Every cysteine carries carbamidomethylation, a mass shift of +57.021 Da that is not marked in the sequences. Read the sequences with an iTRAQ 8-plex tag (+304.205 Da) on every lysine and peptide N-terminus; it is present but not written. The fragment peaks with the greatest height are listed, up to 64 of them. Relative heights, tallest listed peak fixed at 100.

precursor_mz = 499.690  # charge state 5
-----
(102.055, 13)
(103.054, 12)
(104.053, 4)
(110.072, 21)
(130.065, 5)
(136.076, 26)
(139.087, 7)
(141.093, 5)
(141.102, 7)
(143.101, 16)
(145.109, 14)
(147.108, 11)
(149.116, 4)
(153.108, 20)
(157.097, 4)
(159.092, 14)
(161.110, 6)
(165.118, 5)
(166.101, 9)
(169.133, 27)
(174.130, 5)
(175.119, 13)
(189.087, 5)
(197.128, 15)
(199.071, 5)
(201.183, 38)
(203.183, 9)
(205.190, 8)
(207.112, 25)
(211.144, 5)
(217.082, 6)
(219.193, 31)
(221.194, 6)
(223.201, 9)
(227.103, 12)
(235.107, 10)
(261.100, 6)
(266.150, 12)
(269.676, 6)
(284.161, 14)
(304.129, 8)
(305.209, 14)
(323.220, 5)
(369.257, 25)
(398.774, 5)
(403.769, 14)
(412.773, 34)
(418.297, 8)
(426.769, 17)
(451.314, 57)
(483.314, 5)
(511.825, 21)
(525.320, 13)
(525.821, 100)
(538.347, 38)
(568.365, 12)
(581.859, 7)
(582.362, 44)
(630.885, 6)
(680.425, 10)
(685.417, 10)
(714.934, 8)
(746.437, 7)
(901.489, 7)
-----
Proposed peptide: KSPEIPVSFSEFSK (firm)
Modifications: only the fixed ones
Chemical formula: C94[13C]21H184N25[15N]3O32
Cleavages seen: 10 of 13
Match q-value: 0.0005
Source protein: High-mobility group box 3a (HMGB3a, V5IZG5)
Position in protein: 30-43
Neutral mass: 2493.414 Da
Peak assignments:
102.06,immonium E
266.15,int PVS-H2O
269.68,y2++
284.16,int PVS
305.21,cleaved tag
369.26,b1++
403.77,b2-H2O++
412.77,b2++
451.31,y1
525.82,b4++
538.35,y2
582.36,b5++
630.89,b6++
680.43,b7++
685.42,y3
714.93,b8-H2O++
901.49,y5

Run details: Digestion: trypsin. What were the spectra measured on? Q Exactive.